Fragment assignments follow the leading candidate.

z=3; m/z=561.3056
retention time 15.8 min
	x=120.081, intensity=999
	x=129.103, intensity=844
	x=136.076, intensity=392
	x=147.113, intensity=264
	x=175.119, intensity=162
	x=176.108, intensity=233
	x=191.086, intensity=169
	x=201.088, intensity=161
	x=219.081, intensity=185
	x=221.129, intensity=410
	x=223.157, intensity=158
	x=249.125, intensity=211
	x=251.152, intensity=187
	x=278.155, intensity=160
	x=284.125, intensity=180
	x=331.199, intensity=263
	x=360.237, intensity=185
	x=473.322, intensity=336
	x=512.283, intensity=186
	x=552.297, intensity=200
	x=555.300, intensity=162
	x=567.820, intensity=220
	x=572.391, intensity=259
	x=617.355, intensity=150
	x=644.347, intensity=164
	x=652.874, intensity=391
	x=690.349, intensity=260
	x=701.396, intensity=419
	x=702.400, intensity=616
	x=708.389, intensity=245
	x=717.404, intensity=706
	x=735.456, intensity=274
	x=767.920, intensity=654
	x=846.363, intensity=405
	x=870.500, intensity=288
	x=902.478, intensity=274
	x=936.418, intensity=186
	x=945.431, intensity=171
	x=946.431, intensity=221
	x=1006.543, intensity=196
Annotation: y1 (147.113) | y8 (1006.543) | y9^2 (567.820) | y10^2 (617.355) | y11^2 (652.874) | y13^2 (767.920) | y13^3 (512.283) | b2 (249.125) | y1-18 (129.103) | y12-18^2 (708.389) | a2 (221.129) | prec-18^3 (555.300) | F immonium (120.081)
Best hit: FTEAVKEMTDRVKK
P(correct): 0.99
PTMs: none | Precursor error: +4.8 ppm | Bond coverage: 7 of 13 | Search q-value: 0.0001 | Measured neutral mass: 1680.895 Da | Order taken from the database: E7-K13

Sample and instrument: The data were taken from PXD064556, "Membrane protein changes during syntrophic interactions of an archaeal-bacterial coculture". Organisms in this study: Nitratidesulfovibrio vulgaris str. Hildenborough and Methanococcus maripaludis S2. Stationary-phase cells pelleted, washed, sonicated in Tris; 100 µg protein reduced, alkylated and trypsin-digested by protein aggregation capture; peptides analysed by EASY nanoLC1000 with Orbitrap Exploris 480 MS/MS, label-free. Recorded for this sample: material: whole cells; medium: CCMA medium, anaerobic, 37 °C; time: stationary phase. Digestion: trypsin. Fragmentation was carried out by HCD, with Orbitrap Exploris 480 as the instrument.